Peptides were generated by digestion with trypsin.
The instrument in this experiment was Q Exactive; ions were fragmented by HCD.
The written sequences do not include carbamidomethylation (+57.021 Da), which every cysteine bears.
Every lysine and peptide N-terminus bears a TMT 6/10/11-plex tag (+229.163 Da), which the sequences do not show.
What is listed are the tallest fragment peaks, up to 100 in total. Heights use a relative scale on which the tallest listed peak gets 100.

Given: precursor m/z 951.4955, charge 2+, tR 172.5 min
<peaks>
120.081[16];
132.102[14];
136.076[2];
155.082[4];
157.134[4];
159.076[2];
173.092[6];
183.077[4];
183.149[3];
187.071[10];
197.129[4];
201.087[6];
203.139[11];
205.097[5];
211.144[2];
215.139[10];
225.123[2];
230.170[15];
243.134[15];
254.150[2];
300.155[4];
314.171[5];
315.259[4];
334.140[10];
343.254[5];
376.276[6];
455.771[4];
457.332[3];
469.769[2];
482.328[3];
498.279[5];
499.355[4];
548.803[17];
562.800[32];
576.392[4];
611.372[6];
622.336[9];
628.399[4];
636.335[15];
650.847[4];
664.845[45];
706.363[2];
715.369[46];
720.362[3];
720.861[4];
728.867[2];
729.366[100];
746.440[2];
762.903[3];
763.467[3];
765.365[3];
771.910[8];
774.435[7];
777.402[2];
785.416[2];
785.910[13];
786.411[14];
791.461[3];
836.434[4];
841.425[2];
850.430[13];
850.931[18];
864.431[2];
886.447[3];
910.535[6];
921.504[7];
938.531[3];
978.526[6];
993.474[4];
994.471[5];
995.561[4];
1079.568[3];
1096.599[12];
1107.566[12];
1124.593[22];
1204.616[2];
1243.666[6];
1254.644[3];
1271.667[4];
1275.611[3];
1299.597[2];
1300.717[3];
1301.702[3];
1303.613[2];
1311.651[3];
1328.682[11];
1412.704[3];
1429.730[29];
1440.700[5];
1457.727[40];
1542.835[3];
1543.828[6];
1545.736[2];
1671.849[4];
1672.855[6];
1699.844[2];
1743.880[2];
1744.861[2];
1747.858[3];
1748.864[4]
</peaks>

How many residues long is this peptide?
Length: 14 residues.

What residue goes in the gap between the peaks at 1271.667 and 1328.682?
The match is glycine (G): gap 57.015, residue mass 57.021.

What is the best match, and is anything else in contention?
IREYFGEFGEIEAI (99%)

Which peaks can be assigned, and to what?
imm. F (120.08), y1+ (132.10), imm. Y (136.08), GE-CO internal (159.08), EA-CO internal (173.09), EA-H2O internal (183.08), GE internal (187.07), EA internal (201.09), y2+ (203.14), FG internal (205.10), EI-CO internal (215.14), EI-H2O internal (225.12), whole tag (230.17), EI internal (243.13), GEI internal (300.16), y3-H2O+ (314.17), a1+ (315.26), FGE internal (334.14), b1+ (343.25), b2-NH3+ (482.33), b2+ (499.36), b7++ (562.80), b3-NH3+ (611.37), b3+ (628.40), b8++ (636.34), b9++ (664.85), b10-H2O++ (720.36), b10-H2O++ isotope (720.86), b10++ (729.37), a4+ (763.47), b4-NH3+ (774.44), b11-NH3++ (777.40), b11++ (785.91), b11++ isotope (786.41), b4+ (791.46), b12-H2O++ (841.43), b12++ (850.43), b12++ isotope (850.93), a5+ (910.54), b5-NH3+ (921.50), b5+ (938.53), b6-NH3+ (978.53), a7+ (1096.60), b7-NH3+ (1107.57), b7+ (1124.59), a8+ (1243.67), b8-NH3+ (1254.64), b8+ (1271.67), b9-NH3+ (1311.65), b9+ (1328.68), a10+ (1429.73), b10-NH3+ (1440.70), b10+ (1457.73), a12+ (1671.85), a12+ isotope (1672.86), b12+ (1699.84)